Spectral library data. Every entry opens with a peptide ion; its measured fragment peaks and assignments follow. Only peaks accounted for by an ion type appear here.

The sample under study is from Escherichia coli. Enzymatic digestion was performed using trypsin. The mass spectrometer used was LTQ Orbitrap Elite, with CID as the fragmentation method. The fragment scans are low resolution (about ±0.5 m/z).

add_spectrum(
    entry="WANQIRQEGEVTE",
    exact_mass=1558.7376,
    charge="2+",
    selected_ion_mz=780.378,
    peak_mz=np.array([248.93, 534.19, 606.89, 613.22, 706.88, 769.34, 771.58, 897.33, 947.31, 948.29, 1026.35, 1027.35, 1060.32, 1083.46, 1212.42, 1213.41, 1311.47, 1312.51]),
    abundance=np.array([237, 144, 657, 312, 999, 240, 632, 230, 692, 213, 500, 298, 252, 149, 559, 267, 689, 420]),
    annotation=["y2", "y5", "b10^2+", "b5", "b12^2+", "b6", "parent-H2O^2+", "b7", "y8", "y8 isotope", "b8", "b8 isotope", "y9", "b9", "b10", "b10 isotope", "b11", "b11 isotope"]
)
Confidence in the match: 99%